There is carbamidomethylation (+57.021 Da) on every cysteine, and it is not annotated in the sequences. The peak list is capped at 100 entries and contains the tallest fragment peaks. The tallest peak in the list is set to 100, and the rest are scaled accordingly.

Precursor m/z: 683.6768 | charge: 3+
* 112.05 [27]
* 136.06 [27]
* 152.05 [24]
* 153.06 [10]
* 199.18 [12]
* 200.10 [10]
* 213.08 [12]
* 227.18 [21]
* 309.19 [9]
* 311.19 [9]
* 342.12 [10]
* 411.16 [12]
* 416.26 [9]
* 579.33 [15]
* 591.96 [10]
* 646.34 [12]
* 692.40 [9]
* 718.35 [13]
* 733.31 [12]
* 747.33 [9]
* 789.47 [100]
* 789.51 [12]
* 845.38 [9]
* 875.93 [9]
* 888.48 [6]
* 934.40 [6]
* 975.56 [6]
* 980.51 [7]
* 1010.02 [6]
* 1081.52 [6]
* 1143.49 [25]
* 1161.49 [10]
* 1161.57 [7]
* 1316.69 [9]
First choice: NAIPS(+79.97)GIPDESVPLYLQR (fairly confident, 90%)
Chemical formula: C88H142N23O31P | Theoretical neutral mass: 2047.9980 Da | Intensity explained: 34% | Source protein: Uncharacterized protein YibT (yibT, P0C265) | Residues: 36-53 | Observed mass: 2048.009 Da | Stretches of unproven order: N1-I3, P4-I7, P8-E10, L16-R18
Explained peaks: 416.26 y3; 579.33 y4; 692.40 y5; 789.47 y6; 875.93 y15 2+; 975.56 y8; 1161.49 b11; 1316.69 y11

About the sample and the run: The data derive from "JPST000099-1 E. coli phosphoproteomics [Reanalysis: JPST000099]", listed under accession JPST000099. The sample material stems from Escherichia coli. Recorded for this sample: extract: phosphopeptide enrichment. Proteins were proteolysed with trypsin. Run on TripleTOF 5600.